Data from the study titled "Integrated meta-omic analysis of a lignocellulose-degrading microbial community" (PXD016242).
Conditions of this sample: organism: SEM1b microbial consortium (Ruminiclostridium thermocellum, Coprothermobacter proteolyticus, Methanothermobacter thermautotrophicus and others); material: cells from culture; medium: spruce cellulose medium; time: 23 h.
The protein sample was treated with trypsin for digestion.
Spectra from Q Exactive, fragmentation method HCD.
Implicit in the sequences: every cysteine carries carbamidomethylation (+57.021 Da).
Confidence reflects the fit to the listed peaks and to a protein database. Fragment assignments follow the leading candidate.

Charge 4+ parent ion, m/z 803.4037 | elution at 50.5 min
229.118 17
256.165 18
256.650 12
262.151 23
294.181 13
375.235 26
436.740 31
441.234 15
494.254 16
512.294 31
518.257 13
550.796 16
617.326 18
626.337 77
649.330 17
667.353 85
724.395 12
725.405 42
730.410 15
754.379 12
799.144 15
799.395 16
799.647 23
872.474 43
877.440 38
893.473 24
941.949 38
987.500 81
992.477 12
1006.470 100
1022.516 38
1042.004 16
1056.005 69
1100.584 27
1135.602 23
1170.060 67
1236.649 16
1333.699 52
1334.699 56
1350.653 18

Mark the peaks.
  262.15 y2
  375.24 y3
  512.29 y4
  256.65 y4(2+)
  626.34 y5
  725.41 y6
  872.47 y7
  436.74 y7(2+)
  987.50 y8
  494.25 y8(2+)
  1100.58 y9
  550.80 y9(2+)
  649.33 b5
  877.44 b7
  754.38 b13(2+)
  941.95 b16(2+)
  1006.47 b17(2+)
  1056.01 b18(2+)
  1170.06 b20(2+)
  1022.52 y17-H2O(2+)
  799.14 precursor-NH3(4+)
  229.12 internal LD
  799.40 precursor-NH3(4+) 13C
  799.65 precursor-NH3(4+) 13C2

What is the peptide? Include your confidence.
SREIYLDNSATTRPYDEVIDFVNHISR (0.99)

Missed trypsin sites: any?
Missed after R2; count 1.

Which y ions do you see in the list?
y2, y3, y4, y5, y6, y7, y8 and y9.

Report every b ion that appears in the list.
b5, b7, b13, b16, b17, b18 and b20.